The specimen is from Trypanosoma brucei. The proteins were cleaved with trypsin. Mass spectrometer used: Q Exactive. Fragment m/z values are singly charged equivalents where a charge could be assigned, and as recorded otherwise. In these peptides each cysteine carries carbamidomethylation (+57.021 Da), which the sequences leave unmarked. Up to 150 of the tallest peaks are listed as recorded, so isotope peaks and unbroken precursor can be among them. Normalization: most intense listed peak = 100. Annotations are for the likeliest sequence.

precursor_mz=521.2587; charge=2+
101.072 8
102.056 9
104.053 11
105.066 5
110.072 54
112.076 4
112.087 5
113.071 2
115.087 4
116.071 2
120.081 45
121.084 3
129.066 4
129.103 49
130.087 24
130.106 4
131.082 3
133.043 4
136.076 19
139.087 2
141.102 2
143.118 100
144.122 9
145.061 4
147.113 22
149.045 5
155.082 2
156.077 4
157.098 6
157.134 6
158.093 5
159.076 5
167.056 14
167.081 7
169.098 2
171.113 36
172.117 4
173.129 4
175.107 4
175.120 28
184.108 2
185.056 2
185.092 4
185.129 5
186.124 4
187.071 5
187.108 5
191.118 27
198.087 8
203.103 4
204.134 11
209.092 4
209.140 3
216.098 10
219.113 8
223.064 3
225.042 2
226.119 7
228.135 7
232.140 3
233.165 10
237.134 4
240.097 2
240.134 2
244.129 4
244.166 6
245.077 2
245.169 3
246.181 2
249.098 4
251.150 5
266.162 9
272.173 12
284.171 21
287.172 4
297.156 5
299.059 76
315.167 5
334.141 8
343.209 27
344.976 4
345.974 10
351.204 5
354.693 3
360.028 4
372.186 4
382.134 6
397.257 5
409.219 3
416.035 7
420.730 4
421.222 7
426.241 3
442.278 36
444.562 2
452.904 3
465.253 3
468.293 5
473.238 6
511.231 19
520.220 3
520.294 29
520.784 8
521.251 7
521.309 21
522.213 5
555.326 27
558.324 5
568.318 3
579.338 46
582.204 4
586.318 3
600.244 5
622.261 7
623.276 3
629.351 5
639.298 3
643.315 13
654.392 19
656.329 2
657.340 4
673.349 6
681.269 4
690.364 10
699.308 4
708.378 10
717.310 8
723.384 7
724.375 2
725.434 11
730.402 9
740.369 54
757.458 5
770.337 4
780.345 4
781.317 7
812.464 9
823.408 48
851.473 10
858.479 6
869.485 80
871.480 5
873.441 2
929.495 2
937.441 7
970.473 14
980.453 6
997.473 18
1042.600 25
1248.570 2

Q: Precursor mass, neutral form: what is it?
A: Applying (m/z − 1.00728) × 2 yields 1040.503 Da.

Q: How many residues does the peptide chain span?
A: Number of residues: 9.

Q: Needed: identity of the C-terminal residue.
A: Arginine, i.e. R.

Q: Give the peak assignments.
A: 175.120 = y1 +R, 272.173 = y2 +P, 343.209 = y3 +A, 442.278 = y4 +V, 579.338 = y5 +H, 708.378 = y6 +E, 354.693 = y6^2+, 823.408 = y7 +D, 970.473 = y8 +F, 219.113 = b2 +AF, 334.141 = b3 +D, 600.244 = b5 +EH, 699.308 = b6 +V, 770.337 = b7 +A, 158.093 = y1-NH3, 690.364 = y6-H2O, 191.118 = a2, 382.134 = internal-DEH, 102.056 = immonium E, 110.072 = immonium H, 112.087 = immonium R-NH3, 120.081 = immonium F, 121.084 = immonium F iso1

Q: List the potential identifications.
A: AFDEHVAPR (prob. 99%)

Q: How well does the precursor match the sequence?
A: The error is -1.1 ppm relative to the theoretical m/z of 521.2592.

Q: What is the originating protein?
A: GTPase activating protein, putative (Tb10.6k15.2930, Q38AJ6), residues 475 to 483.

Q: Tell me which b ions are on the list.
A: b2, b3, b5, b6 and b7.